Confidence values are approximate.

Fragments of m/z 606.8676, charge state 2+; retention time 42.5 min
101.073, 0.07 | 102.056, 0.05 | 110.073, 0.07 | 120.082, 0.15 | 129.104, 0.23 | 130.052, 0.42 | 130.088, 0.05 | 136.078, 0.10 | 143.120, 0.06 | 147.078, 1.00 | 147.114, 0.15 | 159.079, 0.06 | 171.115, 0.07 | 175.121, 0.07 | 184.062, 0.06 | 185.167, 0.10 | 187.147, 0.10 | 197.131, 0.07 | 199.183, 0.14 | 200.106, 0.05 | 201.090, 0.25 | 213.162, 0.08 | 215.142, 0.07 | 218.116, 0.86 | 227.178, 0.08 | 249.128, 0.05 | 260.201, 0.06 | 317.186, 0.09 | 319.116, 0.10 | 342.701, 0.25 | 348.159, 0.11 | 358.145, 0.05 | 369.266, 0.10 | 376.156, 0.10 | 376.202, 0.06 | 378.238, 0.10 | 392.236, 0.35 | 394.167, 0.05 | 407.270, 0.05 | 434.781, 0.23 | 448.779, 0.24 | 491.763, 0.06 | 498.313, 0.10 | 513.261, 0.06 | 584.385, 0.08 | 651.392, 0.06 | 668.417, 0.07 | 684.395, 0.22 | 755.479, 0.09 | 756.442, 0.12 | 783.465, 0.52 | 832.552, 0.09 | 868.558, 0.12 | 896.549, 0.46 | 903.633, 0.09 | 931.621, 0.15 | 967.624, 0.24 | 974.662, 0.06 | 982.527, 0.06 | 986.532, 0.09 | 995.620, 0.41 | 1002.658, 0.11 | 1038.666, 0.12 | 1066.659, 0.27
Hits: {"VLRPAM[Oxidation]VIVAQ": "very high"}
PTMs: oxidation on M6 | Chemical formula: C54H97N15O14S | Mass error: +12.1 ppm | Bond coverage: 7 of 10 | Taxon: Carnobacterium maltaromaticum | Measured neutral mass: 1211.721 Da | Residues whose order the peaks leave open: V1-L2, P4-M6
Annotated peaks:
101.073, 0.07 Q immonium | 102.056, 0.05 ? | 110.073, 0.07 ? | 120.082, 0.15 ? | 129.104, 0.23 ? | 130.052, 0.42 y1-NH3 | 130.088, 0.05 ? | 136.078, 0.10 ? | 143.120, 0.06 internal-VA-CO | 147.078, 1.00 y1 | 147.114, 0.15 ? | 159.079, 0.06 ? | 171.115, 0.07 internal-VA | 175.121, 0.07 ? | 184.062, 0.06 ? | 185.167, 0.10 a2 | 187.147, 0.10 ? | 197.131, 0.07 ? | 199.183, 0.14 ? | 200.106, 0.05 y2-H2O | 201.090, 0.25 y2-NH3 | 213.162, 0.08 b2 | 215.142, 0.07 ? | 218.116, 0.86 y2 | 227.178, 0.08 ? | 249.128, 0.05 ? | 260.201, 0.06 ? | 317.186, 0.09 y3 | 319.116, 0.10 ? | 342.701, 0.25 b6 2+ | 348.159, 0.11 ? | 358.145, 0.05 ? | 369.266, 0.10 b3 | 376.156, 0.10 ? | 376.202, 0.06 ? | 378.238, 0.10 ? | 392.236, 0.35 b7 2+ | 394.167, 0.05 ? | 407.270, 0.05 ? | 434.781, 0.23 ? | 448.779, 0.24 b8 2+ | 491.763, 0.06 ? | 498.313, 0.10 b9 2+ | 513.261, 0.06 ? | 584.385, 0.08 ? | 651.392, 0.06 ? | 668.417, 0.07 ? | 684.395, 0.22 b6 | 755.479, 0.09 ? | 756.442, 0.12 ? | 783.465, 0.52 b7 | 832.552, 0.09 b8-CH4SO | 868.558, 0.12 a8 | 896.549, 0.46 b8 | 903.633, 0.09 ? | 931.621, 0.15 b9-CH4SO | 967.624, 0.24 a9 | 974.662, 0.06 ? | 982.527, 0.06 ? | 986.532, 0.09 ? | 995.620, 0.41 b9 | 1002.658, 0.11 b10-CH4SO | 1038.666, 0.12 a10 | 1066.659, 0.27 b10

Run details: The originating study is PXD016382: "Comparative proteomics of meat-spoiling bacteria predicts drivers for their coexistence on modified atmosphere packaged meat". Sample details: material: bacterial cells; medium: meat simulation medium; time: exponential growth phase. Protease for the digest: trypsin. How were the spectra acquired? On Q Exactive HF-X, using HCD.